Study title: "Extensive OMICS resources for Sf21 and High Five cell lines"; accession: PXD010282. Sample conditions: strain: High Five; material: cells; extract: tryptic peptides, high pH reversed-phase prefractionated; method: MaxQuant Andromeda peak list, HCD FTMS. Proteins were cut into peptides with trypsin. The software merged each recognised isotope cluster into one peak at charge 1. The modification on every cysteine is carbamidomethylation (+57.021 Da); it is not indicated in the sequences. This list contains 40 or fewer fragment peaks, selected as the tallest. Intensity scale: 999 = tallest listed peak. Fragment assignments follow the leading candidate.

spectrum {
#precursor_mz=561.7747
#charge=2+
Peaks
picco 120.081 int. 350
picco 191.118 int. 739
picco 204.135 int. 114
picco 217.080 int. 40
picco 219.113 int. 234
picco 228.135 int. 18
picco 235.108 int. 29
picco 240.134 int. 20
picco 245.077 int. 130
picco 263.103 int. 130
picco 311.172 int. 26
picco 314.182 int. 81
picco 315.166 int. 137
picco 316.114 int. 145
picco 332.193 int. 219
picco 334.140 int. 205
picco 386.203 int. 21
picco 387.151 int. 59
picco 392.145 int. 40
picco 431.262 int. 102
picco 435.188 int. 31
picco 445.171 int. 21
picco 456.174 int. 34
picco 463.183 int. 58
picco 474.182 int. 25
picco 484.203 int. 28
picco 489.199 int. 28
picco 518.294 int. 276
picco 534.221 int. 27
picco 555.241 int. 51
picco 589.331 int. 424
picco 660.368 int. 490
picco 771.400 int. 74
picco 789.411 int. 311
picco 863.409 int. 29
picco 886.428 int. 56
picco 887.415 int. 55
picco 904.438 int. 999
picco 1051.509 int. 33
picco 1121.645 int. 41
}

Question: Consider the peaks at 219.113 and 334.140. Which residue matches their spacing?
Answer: The two peaks differ by 115.027; this matches aspartate (D), residue mass 115.027.

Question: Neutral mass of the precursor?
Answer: 1121.535 Da, obtained as 2 × (m/z − 1.00728).

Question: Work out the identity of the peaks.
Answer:
* 120.08 = immonium F
* 191.12 = a(2)
* 204.14 = y(2)
* 217.08 = DE-CO internal
* 219.11 = b(2)
* 228.14 = VQ internal
* 235.11 = FD-CO internal
* 245.08 = DE internal
* 263.10 = FD internal
* 314.18 = y(3)-H2O
* 315.17 = y(3)-NH3
* 316.11 = DEA internal
* 332.19 = y(3)
* 334.14 = b(3)
* 386.20 = y(8)-H2O++
* 387.15 = DEAA internal
* 392.15 = FDE internal
* 431.26 = y(4)
* 435.19 = a(4)
* 445.17 = b(4)-H2O
* 463.18 = b(4)
* 518.29 = y(5)
* 534.22 = b(5)
* 589.33 = y(6)
* 660.37 = y(7)
* 771.40 = y(8)-H2O
* 789.41 = y(8)
* 886.43 = y(9)-H2O
* 887.42 = y(9)-NH3
* 904.44 = y(9)
* 1051.51 = y(10)

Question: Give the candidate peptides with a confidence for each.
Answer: AFDEAASVQGK (99%)

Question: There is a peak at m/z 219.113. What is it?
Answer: The peak at m/z 219.113 is b(2): the first 2 residues (AF), charge 1+.

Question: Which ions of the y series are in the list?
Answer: y2, y3, y4, y5, y6, y7, y8, y9 and y10.